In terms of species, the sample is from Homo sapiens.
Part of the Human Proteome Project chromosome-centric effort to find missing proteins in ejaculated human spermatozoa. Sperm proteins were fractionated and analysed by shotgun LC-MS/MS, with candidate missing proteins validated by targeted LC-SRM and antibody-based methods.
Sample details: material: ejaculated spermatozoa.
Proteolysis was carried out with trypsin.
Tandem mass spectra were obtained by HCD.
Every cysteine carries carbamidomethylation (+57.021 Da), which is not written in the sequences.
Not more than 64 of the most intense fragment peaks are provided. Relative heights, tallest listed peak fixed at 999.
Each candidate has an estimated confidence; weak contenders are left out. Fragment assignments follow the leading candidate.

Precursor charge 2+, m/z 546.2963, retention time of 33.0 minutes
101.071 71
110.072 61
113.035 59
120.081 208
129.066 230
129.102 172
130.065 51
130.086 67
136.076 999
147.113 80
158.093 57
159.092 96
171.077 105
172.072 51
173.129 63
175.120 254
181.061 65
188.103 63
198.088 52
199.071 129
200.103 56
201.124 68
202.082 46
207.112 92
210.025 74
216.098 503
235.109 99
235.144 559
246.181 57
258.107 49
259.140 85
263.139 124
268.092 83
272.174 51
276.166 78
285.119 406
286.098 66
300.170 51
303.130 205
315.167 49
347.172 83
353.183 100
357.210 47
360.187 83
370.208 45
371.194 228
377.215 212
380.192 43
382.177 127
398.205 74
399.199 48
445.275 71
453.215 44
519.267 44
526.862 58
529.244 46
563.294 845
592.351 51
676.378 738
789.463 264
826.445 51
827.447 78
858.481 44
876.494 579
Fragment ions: y(1)-NH3 (158.093), immonium W (159.092), int(SL-CO) (173.129), y(1) (175.120), a(2) (188.103), b(2)-H2O (198.088), b(2)-NH3 (199.071), int(SL) (201.124), int(NS) (202.082), b(2) (216.098), y(2)-NH3 (259.140), int(IW-CO) (272.174), y(2) (276.166), b(3)-H2O (285.119), int(IW) (300.170), b(3) (303.130), int(NSL) (315.167), y(3)-NH3 (360.187), y(3) (377.215), b(4)-H2O (398.205), y(4) (563.294), y(5) (676.378), y(6) (789.463), y(7)-H2O (858.481), y(7) (876.494)
Best candidate: TNSLIWTTR (99%)
Theoretical neutral mass: 1090.5771 Da; Taxon: Homo sapiens; Observed mass: 1090.578 Da